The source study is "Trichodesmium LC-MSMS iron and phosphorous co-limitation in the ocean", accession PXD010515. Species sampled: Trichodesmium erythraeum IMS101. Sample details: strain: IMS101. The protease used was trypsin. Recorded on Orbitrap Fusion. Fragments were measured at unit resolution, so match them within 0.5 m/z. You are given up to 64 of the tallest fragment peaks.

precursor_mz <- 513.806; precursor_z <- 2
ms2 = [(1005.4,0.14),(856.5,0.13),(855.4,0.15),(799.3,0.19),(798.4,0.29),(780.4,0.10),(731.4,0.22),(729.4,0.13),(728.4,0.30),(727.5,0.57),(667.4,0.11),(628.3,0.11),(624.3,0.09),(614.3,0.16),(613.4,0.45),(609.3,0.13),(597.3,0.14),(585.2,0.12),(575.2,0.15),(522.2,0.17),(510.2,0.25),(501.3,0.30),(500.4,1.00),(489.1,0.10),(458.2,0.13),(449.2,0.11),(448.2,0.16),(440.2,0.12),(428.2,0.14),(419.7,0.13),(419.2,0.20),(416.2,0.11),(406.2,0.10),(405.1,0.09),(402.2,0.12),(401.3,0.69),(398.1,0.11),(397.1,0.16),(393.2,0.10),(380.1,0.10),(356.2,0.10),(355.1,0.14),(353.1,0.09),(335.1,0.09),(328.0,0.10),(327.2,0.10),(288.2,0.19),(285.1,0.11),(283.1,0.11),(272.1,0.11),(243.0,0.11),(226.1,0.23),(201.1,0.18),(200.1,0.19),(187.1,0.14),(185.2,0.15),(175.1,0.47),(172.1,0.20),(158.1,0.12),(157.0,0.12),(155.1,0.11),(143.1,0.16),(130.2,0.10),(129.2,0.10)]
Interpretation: GNQNIVLLR
Assignment confidence: near certain, 99%
Calculated monoisotopic mass: 1025.5982 Da
Matched intensity: 49%
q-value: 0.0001
Protein's organism: Trichodesmium erythraeum
Order not fixed by the main ion series: G1-N2
Fragment matches: 155.1 b2-NH3, 157.0 y1-H2O, 158.1 y1-NH3, 172.1 b2, 175.1 y1, 272.1 a3, 283.1 b3-NH3, 288.2 y2, 401.3 y3, 402.2 y3 isotope, 428.2 y7++, 500.4 y4, 501.3 y4 isotope, 510.2 b5-NH3, 609.3 b6-NH3, 613.4 y5, 614.3 y5 isotope, 727.5 y6, 728.4 y6 isotope, 855.4 y7